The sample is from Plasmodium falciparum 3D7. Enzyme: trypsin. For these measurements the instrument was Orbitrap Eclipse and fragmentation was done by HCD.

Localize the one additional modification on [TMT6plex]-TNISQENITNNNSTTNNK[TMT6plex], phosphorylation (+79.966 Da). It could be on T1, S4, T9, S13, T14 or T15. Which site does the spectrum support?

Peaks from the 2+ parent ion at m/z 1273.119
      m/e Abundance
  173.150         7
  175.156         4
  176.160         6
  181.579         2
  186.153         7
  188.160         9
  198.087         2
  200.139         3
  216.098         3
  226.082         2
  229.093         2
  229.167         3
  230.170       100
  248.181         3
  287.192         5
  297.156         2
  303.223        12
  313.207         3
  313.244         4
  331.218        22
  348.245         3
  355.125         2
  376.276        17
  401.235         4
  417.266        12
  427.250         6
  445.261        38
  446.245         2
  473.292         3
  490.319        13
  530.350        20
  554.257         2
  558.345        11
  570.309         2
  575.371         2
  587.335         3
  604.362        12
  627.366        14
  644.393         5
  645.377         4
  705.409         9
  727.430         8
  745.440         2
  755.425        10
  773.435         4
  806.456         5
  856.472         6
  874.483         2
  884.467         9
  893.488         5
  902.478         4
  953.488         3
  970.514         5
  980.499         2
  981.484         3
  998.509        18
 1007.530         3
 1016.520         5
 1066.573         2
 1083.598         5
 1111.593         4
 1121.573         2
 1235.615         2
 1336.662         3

T9, not S13, is consistent with y6 at 893.488, y7 at 1007.530 and y8 at 1121.573. Ion evidence (b4 at 645.377, b6 at 902.478 and b7 at 1016.520) fits T9, not S4. There is a fit between y5 at 806.456, y6 at 893.488 and y7 at 1007.530 and T9, and none between y5 at 806.456, y6 at 893.488 and y7 at 1007.530 and T14. Result: site T9, [TMT6plex]-TNISQENIT[Phospho]NNNSTTNNK[TMT6plex].

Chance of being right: 0.90
Competing matches: [TMT6plex]-TNIS[Phospho]QENITNNNSTTNNK[TMT6plex] 0.10
Peak annotations (first sequence):
198.087: int. SQ-H2O
216.098: int. SQ
229.093: int. NN
230.170: tag ion
303.223: a1
331.218: b1
376.276: y1
417.266: a2
427.250: b2-H2O
445.261: b2
473.292: y2-NH3
490.319: y2
530.350: a3
558.345: b3
587.335: y3-NH3
604.362: y3
627.366: b4-H2O
645.377: b4
705.409: y4
745.440: a5
755.425: b5-H2O
773.435: b5
806.456: y5
874.483: a6
884.467: b6-H2O
893.488: y6
902.478: b6
998.509: b7-H2O
1007.530: y7
1016.520: b7
1111.593: b8-H2O
1121.573: y8
1235.615: y9